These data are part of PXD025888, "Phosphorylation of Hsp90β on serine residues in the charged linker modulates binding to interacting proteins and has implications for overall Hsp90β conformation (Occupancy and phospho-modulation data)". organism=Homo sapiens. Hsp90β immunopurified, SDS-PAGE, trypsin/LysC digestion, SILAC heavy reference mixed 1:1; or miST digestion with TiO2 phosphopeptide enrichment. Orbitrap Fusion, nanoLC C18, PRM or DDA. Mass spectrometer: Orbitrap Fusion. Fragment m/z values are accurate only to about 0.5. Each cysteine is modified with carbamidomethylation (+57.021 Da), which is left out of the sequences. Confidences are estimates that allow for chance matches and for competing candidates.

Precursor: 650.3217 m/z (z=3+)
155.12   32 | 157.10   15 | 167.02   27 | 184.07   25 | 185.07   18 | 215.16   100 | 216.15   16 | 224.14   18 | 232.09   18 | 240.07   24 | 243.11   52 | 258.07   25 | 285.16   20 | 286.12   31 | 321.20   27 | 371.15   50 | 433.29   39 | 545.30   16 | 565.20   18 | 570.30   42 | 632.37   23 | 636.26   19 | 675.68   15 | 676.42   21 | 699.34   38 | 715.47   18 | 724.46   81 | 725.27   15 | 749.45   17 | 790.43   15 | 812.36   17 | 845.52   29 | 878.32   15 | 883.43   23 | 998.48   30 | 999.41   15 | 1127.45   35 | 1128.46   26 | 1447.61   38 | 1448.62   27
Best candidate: LEQMPSK[+8.0142]EDAIEHFMK[+8.0142]
Confidence: very high
Theoretical neutral mass: 1947.9405 Da
Error: +1.4 ppm
Intensity explained: 65%
Bonds covered: 14 of 15
Source protein: Poly [ADP-ribose] polymerase 1 (PARP1, P09874)
Protein positions: 601-616
Assigned peaks: {"y1": 155.12, "a2": 215.16, "b2": 243.11, "y2": 286.12, "b3": 371.15, "y3": 433.29, "y4": 570.30, "y10^2": 632.37, "y11^2": 675.68, "y5": 699.34, "y12-18^2": 715.47, "y12^2": 724.46, "y6": 812.36, "y7": 883.43, "y8": 998.48, "y8 M+1": 999.41, "y9": 1127.45, "y9 M+1": 1128.46, "y12": 1447.61, "y12 M+1": 1448.62}